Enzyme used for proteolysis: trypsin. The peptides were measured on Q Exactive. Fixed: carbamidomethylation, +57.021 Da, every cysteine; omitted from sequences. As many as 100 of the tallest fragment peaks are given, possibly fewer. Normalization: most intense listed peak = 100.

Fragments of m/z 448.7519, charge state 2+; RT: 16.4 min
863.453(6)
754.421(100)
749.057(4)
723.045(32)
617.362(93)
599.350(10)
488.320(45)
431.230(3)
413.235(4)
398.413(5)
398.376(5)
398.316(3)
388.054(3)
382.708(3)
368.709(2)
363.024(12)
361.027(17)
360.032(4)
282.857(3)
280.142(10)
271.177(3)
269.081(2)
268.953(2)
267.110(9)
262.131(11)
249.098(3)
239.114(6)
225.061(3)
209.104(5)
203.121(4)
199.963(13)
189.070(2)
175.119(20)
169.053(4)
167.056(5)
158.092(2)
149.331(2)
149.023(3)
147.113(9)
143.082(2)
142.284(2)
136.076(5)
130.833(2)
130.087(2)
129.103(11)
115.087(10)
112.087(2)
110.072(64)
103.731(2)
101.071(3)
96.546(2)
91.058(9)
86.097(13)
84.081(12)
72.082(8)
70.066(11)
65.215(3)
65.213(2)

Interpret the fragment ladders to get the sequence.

Taking the precursor at m/z 448.7519 with its charge of 2+, we get a neutral mass of 895.489 Da.

y series, C-terminal end first, starting from the mass of water plus a proton (19.018):
y1 175.119: +156.101 = R
y(n) 488.320: +313.201 = a stretch of undetermined residues
y(n) 617.362: +129.042 = E
y(n) 754.421: +137.059 = H
What is left from the last y ion to MH+: 142.08 = a mass that would fit A + A

b ions, from the N-terminus, starting at a proton (1.007):
b2 143.082: +142.075 = a mass that would fit A + A
b3 280.142: +137.060 = H

Combined: [gap 142.075]HE[gap 313.201]R. These steps give only the mass of each gap.

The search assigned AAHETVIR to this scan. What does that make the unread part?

142.075 Da is AA, whose residues add up to 142.074.
313.201 Da is TVI, whose residues add up to 313.200.
Total: 895.488 Da calculated, 895.489 Da from the precursor.

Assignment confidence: very strong
Assigned peaks:
y6: 754.421
y5: 617.362
immonium H: 110.072
y4: 488.320
y1: 175.119
immonium L/I: 86.097
b3-H2O: 262.131
a2: 115.087
b3: 280.142
y5-H2O: 599.350
internal-HE: 267.110
immonium V: 72.082
internal-HE-CO: 239.114
internal-AH: 209.104
y7++: 413.235
y2-NH3: 271.177
internal-HE-H2O: 249.098
y6-H2O++: 368.709
y1-NH3: 158.092
b2: 143.082
immonium R-NH3: 112.087